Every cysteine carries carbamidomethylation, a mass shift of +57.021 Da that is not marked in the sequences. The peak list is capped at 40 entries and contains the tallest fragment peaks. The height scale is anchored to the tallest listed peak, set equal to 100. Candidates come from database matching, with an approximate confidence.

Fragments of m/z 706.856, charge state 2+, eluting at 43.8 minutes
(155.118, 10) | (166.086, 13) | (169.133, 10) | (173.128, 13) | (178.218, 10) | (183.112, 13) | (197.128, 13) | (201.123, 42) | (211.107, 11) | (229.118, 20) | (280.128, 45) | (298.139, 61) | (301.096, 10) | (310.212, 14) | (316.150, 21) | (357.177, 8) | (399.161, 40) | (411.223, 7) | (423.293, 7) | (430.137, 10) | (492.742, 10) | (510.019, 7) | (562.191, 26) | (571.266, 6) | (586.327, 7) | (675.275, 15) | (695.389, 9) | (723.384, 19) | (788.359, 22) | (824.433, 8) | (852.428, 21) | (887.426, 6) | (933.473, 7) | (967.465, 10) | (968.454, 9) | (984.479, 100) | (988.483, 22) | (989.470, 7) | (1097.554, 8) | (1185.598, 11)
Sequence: EVSIPVLIM[+31.9898]HEN [highly likely, 90%]
PTMs: dioxidation on M9
Formula: C61H101N15O21S
Matched intensity: 67%
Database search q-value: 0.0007
Protein: UspA domain protein (Fjoh_2708, A5FGE1)
Protein's organism: Flavobacterium johnsoniae
Neutral mass: 1411.697 Da
Order taken from the database: E1-V2, H10-N12
Assignments:
399.161,y3 +HEN
562.191,y4 +M[+31.9898]
675.275,y5 +I
788.359,y6 +L
887.426,y7 +V
984.479,y8 +P
492.742,y8 2+
1097.554,y9 +I
229.118,b2 +EV
316.150,b3 +S
211.107,b2-H2O
298.139,b3-H2O
411.223,b4-H2O
201.123,a2
169.133,int(PV-CO)
197.128,int(PV)
301.096,int(M[+31.9898]H)
310.212,int(IPV)
423.293,int(IPVL)
430.137,int(M[+31.9898]HE)
586.327,int(PVLIM[+31.9898])
723.384,int(PVLIM[+31.9898]H)

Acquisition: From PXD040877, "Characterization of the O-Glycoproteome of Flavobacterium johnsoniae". Sample source (organism): Flavobacterium johnsoniae UW101. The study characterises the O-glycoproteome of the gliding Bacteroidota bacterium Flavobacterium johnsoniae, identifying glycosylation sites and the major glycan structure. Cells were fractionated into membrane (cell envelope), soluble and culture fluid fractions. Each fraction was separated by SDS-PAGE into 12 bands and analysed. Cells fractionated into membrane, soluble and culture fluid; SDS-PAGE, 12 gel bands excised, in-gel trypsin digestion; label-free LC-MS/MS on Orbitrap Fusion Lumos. Sample conditions: strain: UW101; extract: SDS-PAGE gel bands, trypsin digest. Digestion enzyme: trypsin. The spectra were recorded on Orbitrap Fusion Lumos.